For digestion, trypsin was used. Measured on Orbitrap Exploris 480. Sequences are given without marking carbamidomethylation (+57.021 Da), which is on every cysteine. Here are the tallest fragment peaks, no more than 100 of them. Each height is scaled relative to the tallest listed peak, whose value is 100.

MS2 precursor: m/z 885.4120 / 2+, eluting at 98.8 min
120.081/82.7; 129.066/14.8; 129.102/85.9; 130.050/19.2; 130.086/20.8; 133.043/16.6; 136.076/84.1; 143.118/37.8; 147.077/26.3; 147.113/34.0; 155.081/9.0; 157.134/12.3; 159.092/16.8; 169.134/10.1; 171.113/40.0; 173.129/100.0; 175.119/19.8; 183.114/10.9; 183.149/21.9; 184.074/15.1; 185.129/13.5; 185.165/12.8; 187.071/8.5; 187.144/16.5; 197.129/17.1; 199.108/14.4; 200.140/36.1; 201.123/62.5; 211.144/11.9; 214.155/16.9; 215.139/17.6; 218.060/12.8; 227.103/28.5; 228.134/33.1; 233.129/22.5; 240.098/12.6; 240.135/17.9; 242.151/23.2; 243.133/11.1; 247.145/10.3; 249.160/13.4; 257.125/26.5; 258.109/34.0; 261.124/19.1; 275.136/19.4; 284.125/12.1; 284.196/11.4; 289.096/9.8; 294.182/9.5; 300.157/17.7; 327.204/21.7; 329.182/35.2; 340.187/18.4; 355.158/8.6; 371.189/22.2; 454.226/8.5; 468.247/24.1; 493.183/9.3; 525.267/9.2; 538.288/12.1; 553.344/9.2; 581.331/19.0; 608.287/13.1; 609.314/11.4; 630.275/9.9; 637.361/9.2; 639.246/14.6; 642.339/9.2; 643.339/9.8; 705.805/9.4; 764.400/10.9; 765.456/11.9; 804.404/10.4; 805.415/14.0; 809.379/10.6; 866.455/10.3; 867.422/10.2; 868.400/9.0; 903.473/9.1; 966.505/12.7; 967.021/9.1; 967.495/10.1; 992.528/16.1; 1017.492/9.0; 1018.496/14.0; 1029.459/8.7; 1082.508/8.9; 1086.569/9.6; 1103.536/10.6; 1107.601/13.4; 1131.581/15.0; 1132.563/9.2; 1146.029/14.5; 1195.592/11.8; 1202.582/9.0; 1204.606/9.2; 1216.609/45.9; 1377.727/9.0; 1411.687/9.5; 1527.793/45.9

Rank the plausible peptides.
GLEALEQGYGLFGCQQ
Confidence: very high

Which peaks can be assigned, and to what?
mz,ion
120.081,imm F
129.066,y1-H2O
130.050,y1-NH3
133.043,imm C(cam)
136.076,imm Y
143.118,a2
147.077,y1
171.113,b2
257.125,y2-H2O
258.109,y2-NH3
275.136,y2
300.157,b3
371.189,b4
639.246,y5
1018.496,b10
1029.459,y9
1131.581,b11

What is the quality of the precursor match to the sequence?
The computed m/z is 885.4118; the error is therefore +0.2 ppm.

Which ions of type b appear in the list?
b2, b3, b4, b10 and b11.

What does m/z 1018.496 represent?
What appears at m/z 1018.496 is b10, namely the first 10 residues (GLEALEQGYG), charge 1+.